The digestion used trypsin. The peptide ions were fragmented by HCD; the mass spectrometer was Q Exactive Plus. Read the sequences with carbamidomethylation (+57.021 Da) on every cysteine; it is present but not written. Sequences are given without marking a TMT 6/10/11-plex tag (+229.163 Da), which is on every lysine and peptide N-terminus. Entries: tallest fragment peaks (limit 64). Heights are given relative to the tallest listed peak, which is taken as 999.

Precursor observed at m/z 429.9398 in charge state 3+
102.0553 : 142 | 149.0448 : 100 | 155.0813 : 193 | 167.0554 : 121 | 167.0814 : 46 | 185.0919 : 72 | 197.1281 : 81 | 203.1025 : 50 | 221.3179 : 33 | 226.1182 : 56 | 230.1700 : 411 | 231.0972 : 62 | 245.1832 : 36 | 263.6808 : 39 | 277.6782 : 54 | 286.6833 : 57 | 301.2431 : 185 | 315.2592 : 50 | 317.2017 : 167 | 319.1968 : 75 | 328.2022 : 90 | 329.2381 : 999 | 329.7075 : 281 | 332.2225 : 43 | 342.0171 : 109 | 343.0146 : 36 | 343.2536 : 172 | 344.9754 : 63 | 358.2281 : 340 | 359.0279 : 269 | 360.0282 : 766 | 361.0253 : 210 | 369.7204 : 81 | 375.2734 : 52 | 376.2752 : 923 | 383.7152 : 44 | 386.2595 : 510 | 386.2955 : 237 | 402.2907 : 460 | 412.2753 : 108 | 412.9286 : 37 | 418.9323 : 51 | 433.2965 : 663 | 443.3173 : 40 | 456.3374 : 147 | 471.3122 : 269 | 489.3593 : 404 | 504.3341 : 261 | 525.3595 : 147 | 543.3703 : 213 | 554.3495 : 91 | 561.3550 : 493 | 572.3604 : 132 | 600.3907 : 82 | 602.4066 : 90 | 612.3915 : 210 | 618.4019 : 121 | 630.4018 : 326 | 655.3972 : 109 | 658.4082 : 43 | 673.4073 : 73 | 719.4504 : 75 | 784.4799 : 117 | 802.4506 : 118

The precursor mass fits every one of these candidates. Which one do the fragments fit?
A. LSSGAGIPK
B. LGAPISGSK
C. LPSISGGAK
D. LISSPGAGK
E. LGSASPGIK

Option D: LISSPGAGK.

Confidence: 99%
Assignments: 226.1182 is internal PGA, 230.1700 is intact tag, 315.2592 is a1, 329.7075 is y5^2, 343.2536 is b1, 376.2752 is y1, 433.2965 is y2, 456.3374 is b2, 504.3341 is y3, 525.3595 is b3-H2O, 543.3703 is b3, 561.3550 is y4, 602.4066 is a4, 612.3915 is b4-H2O, 630.4018 is b4, 658.4082 is y5, 784.4799 is b6